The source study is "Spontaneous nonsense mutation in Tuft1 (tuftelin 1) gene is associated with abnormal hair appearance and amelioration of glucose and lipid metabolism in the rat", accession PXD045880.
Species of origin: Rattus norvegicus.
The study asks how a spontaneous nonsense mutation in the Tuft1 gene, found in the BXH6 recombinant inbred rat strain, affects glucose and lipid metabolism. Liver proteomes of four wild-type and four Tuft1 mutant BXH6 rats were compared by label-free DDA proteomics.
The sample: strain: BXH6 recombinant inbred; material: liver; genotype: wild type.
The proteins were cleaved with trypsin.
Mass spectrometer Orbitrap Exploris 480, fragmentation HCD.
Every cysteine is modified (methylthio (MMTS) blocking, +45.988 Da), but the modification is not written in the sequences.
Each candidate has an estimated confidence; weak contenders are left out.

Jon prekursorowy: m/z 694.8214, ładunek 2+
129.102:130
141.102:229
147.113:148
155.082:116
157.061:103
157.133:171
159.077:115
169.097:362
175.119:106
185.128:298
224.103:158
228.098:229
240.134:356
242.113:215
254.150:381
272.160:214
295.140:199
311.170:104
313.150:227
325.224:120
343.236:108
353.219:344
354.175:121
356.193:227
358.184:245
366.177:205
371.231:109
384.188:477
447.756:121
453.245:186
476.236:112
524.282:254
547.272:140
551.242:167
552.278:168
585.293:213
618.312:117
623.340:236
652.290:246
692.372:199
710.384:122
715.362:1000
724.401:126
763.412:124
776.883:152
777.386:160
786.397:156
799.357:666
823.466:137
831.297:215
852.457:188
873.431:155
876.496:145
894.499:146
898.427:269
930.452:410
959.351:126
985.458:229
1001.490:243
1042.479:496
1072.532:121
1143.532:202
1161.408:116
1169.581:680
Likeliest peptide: SSATGSVFTGCAVR
Certainty: 99%
Also possible: nothing close
Modified residues: only the fixed ones; Calculated mass: 1387.6224 Da; Precursor error: +4.2 ppm; Backbone bonds with an ion: 8 of 13; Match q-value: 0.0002; Taxon: Rattus norvegicus
Fragment ions: 799.36 y7, 1042.48 y10, 898.43 y8, 652.29 y6, 228.10 b3-H2O, 985.46 y9, 1143.53 y11, 551.24 y5, 175.12 y1, 157.06 b2-H2O